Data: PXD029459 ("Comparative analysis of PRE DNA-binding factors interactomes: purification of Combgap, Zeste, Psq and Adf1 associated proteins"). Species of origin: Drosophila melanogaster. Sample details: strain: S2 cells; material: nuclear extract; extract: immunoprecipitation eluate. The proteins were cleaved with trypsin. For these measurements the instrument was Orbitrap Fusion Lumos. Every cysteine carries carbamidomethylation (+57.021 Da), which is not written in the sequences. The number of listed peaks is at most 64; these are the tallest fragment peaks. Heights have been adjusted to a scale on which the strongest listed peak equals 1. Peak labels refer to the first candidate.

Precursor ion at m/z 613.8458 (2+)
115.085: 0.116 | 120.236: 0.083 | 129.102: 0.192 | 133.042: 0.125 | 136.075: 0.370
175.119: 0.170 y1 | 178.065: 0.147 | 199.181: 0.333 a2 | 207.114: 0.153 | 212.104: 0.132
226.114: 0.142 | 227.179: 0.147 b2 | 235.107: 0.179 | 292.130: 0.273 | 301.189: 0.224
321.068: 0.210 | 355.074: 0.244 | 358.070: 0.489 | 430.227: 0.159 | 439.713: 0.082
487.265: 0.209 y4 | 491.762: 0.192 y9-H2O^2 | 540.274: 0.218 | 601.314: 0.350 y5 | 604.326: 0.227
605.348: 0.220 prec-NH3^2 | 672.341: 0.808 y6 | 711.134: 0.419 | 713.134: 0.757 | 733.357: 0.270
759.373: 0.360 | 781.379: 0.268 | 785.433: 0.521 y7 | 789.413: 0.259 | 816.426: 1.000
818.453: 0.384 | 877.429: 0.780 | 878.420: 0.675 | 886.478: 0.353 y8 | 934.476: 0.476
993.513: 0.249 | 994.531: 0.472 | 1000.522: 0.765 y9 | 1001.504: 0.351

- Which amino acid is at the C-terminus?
  It is arginine (R).

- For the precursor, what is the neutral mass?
  Result 1225.677 Da; calc: (m/z − 1.00728) × 2.

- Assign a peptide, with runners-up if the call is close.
  * LLNTLANNTPR (high, 99%)